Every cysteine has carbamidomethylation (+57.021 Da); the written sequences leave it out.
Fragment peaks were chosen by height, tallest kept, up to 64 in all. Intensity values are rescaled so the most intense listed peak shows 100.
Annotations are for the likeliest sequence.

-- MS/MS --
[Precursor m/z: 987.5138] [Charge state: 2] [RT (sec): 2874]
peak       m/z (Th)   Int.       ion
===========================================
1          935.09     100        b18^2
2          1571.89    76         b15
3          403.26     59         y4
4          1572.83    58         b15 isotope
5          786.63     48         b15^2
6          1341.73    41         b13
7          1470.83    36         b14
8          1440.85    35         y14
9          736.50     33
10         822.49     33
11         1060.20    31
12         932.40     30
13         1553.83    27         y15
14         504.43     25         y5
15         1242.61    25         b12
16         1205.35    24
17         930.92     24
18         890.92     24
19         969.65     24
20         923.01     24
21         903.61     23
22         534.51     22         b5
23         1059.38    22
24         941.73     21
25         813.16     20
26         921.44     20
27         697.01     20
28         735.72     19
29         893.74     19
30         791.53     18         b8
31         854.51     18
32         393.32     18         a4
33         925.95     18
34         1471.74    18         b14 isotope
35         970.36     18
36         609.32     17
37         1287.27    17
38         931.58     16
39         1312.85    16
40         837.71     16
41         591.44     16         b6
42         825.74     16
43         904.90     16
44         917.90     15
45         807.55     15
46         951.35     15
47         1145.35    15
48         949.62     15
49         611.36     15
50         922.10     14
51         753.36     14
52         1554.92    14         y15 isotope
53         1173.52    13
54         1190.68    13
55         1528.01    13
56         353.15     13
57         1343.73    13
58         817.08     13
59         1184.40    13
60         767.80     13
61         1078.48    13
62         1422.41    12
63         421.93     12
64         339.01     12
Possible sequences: {"LGHLLGSLHQGEVETPAES": 0.99}
Modified residues: none
Precursor mass error: +14.0 ppm
Share of listed intensity explained: 43%
Measured neutral mass: 1973.013 Da
Order not fixed by the main ion series: L1-L4, S7-L8, H9-E12, P16-E18

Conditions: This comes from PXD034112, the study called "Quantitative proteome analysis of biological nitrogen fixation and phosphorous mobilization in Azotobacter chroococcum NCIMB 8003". Peptides were generated by digestion with trypsin. The spectra come from Orbitrap Fusion, and fragmentation was by CID. MS2 resolution: low (0.5 m/z tolerance).